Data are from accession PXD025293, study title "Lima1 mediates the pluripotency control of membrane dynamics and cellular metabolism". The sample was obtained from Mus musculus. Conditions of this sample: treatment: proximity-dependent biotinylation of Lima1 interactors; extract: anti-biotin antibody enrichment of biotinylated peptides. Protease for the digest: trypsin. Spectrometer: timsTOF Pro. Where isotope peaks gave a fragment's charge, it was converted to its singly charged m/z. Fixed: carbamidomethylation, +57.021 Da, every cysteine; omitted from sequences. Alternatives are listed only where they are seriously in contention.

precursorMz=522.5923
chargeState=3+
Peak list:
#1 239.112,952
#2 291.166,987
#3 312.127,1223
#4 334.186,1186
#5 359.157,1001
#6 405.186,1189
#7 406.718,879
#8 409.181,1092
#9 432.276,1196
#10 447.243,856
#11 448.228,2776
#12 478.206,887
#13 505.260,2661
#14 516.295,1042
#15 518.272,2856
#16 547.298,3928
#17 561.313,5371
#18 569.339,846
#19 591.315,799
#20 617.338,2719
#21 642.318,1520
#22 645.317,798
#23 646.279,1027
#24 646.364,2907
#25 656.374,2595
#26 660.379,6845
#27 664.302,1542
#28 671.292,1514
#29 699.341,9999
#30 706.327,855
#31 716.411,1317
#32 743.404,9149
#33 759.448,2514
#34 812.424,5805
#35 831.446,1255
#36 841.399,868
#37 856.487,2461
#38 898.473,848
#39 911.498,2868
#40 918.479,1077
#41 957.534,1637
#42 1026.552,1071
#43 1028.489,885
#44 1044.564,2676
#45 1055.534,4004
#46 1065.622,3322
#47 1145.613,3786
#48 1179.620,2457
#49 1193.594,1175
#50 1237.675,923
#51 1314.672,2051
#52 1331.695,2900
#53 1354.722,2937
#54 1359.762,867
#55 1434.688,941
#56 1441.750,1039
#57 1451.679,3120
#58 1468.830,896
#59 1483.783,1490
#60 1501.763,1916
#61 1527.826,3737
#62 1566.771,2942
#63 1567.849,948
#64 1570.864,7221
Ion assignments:
| m/z | ion |
|---|---|
| 432.276 | y4 |
| 569.339 | y5 |
| 656.374 | y6 |
| 743.404 | y7 |
| 856.487 | y8 |
| 957.534 | y9 |
| 1044.564 | y10 |
| 1145.613 | y11 |
| 1331.695 | y12 |
| 1026.552 | y10-H2O |
| 1314.672 | y12-NH3 |
| 646.279 | b6-CH4SO |
| 312.127 | int SSH |
Ranked matches:
1. SM[Oxidation]WTSTISSHLATK	99%
Chemical formula: C67H108N18O23S
Precursor error: -0.3 ppm
Intensity explained: 22%
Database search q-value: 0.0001
Protein's organism: Mus musculus
Peptide ends: one end was not made by the enzyme
Order not shown by the fragments: S1-M2, L11-K14